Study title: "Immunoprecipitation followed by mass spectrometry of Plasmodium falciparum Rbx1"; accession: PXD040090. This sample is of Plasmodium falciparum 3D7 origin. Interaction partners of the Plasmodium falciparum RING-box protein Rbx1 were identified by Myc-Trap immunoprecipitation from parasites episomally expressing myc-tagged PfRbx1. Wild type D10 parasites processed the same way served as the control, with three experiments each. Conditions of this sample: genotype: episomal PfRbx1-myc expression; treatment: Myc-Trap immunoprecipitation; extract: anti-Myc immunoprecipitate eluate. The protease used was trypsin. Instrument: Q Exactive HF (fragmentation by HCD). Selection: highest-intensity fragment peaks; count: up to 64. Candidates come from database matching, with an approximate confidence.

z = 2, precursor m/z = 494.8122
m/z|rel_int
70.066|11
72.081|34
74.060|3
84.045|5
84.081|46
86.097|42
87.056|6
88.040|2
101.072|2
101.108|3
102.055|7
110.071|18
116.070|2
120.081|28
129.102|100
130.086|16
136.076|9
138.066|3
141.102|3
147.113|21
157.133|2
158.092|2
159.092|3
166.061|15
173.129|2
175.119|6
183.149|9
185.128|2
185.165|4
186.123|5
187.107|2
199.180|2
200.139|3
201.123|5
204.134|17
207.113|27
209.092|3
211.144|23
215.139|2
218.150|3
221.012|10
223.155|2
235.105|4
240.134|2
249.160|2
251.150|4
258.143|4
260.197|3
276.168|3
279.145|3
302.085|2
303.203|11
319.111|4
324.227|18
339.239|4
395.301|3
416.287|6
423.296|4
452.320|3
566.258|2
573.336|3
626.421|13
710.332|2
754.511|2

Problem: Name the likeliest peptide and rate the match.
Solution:
1) SFKPIIVGK	99%

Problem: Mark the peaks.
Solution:
| m/z | ion |
|---|---|
| 70.066 | imm. P |
| 72.081 | imm. V |
| 84.081 | imm. K-NH3 |
| 86.097 | imm. L/I |
| 101.108 | imm. K |
| 120.081 | imm. F |
| 129.102 | y1-H2O |
| 130.086 | y1-NH3 |
| 147.113 | y1 |
| 186.123 | y2-H2O |
| 187.107 | y2-NH3 |
| 204.134 | y2 |
| 207.113 | a2 |
| 235.105 | b2 |
| 303.203 | y3 |
| 324.227 | int. PII |
| 339.239 | int. KPI |
| 416.287 | y4 |
| 423.296 | int. PIIV |
| 452.320 | int. KPII |
| 573.336 | b5 |
| 626.421 | y6 |
| 754.511 | y7 |

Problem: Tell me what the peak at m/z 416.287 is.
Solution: For m/z 416.287, the assignment is y4: the last 4 residues (IVGK), charge 1+.